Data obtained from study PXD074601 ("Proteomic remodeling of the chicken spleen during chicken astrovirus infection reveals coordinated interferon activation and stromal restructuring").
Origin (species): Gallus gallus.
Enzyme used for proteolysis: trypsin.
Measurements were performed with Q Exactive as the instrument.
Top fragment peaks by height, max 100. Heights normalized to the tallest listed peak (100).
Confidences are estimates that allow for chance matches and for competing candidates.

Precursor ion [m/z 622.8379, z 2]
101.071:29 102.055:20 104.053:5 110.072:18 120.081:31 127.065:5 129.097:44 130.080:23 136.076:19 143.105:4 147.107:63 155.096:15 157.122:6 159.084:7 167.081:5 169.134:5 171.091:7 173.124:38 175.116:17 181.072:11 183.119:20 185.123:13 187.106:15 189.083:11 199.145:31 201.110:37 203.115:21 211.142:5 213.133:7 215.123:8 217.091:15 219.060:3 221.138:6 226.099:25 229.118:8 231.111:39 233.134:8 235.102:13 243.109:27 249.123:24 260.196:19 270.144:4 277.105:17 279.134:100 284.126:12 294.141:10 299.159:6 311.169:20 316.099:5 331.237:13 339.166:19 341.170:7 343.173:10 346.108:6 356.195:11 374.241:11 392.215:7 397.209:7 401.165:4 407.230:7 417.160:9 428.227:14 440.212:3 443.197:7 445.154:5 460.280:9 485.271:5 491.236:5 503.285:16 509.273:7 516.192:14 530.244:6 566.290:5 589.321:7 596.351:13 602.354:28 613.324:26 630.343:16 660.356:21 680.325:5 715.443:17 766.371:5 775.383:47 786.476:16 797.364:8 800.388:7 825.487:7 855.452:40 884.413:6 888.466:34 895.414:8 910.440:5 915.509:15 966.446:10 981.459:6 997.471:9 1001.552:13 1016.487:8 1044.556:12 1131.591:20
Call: ISEEAIVENLK, probability 90%
Elemental formula: C54H93N13O20
Calculated mass: 1243.6660 Da
Error: -3.8 ppm
Matched intensity: 12%
Bonds covered: 9 of 10
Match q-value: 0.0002
Assignments: [(260.20, "y2"), (374.24, "y3"), (503.29, "y4"), (602.35, "y5"), (715.44, "y6"), (786.48, "y7"), (915.51, "y8"), (1044.56, "y9"), (1131.59, "y10"), (566.29, "y10^2"), (530.24, "b5"), (485.27, "y4-H2O"), (102.06, "E immonium")]